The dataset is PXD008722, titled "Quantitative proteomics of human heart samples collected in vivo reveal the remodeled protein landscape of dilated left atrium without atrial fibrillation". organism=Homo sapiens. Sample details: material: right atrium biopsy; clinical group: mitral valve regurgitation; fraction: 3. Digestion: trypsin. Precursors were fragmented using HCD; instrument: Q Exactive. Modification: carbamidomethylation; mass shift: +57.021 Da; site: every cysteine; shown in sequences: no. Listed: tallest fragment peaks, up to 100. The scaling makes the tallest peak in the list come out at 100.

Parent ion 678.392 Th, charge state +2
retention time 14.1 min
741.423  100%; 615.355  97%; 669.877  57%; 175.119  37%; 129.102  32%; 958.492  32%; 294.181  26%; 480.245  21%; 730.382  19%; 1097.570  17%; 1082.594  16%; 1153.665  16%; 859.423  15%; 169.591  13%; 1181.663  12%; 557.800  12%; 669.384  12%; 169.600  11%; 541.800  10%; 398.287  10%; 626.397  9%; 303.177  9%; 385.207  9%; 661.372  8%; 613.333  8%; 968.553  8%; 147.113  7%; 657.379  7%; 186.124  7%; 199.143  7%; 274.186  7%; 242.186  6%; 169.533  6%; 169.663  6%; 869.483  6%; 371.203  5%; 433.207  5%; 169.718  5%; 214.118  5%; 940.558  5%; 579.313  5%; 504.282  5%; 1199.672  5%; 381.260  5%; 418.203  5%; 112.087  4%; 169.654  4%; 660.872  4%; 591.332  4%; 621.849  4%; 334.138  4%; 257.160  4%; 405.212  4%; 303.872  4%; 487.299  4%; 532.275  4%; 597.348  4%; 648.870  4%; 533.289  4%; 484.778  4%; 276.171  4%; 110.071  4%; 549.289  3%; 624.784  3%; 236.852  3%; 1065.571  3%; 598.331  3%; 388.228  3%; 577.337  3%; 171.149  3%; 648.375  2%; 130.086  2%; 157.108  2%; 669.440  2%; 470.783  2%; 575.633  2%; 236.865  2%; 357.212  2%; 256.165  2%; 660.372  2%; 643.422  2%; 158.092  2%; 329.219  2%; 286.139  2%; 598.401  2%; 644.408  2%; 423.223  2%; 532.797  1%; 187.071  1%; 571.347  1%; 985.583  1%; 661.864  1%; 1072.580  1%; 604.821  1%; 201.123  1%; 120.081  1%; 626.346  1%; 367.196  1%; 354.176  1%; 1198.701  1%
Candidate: LKRVEDQVNVR (prob. 99%)
PTMs: none | Molecular formula: C57H102N20O18 | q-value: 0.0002 | Observed mass: 1354.769 Da
Ion assignments: y1 = 175.119, y2 = 274.186, y3 = 388.228, y4 = 487.299, y5 = 615.355, y6 = 730.382, y7 = 859.423, y8 = 958.492, y9++ = 557.800, y10++ = 621.849, b2 = 242.186, b3 = 398.287, b5 = 626.397, b6 = 741.423, b7 = 869.483, b8 = 968.553, b8++ = 484.778, b9 = 1082.594, b9++ = 541.800, b10 = 1181.663, b10++ = 591.332, y1-H2O = 157.108, y1-NH3 = 158.092, y2-NH3 = 257.160, y3-NH3 = 371.203, y5-NH3 = 598.331, y9-NH3 = 1097.570, y9-NH3++ = 549.289, y10-NH3++ = 613.333, b3-NH3 = 381.260, b9-NH3 = 1065.571, b9-H2O++ = 532.797, b9-NH3++ = 533.289, a5 = 598.401, a8 = 940.558, a10 = 1153.665, prec-H2O++ = 669.384, prec-NH3++ = 669.877, int. VN-CO = 186.124, int. VN = 214.118, immonium R-NH3 = 112.087